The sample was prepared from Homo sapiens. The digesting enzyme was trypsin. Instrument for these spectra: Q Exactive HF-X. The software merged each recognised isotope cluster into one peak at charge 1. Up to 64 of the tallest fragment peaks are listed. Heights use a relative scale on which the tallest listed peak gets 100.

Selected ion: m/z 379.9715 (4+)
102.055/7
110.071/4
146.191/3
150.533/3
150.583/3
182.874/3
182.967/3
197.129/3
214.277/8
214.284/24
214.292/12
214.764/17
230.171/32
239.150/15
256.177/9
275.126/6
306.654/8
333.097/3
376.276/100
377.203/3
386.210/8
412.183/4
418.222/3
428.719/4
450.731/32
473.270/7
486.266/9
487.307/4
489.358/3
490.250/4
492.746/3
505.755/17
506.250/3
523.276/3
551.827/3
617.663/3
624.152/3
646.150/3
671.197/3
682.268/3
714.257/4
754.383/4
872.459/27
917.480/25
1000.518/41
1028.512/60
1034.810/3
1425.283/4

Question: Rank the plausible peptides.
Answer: {"VRTEEREQIK[+229.1629]": "99%"}

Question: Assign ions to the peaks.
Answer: y1 376.276, b8 1028.512, a8 1000.518, b7^2+ 450.731, tag ion 230.171, b8-18^2+ 505.755, b2-17 239.150, b2 256.177, b4 486.266, b6^2+ 386.210, imm. E 102.055, y9^3+ 473.270, b6-17 754.383, y2 489.358, b6-18^2+ 377.203, b8-17^2+ 506.250

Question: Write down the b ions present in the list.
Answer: b2, b4, b6, b7 and b8.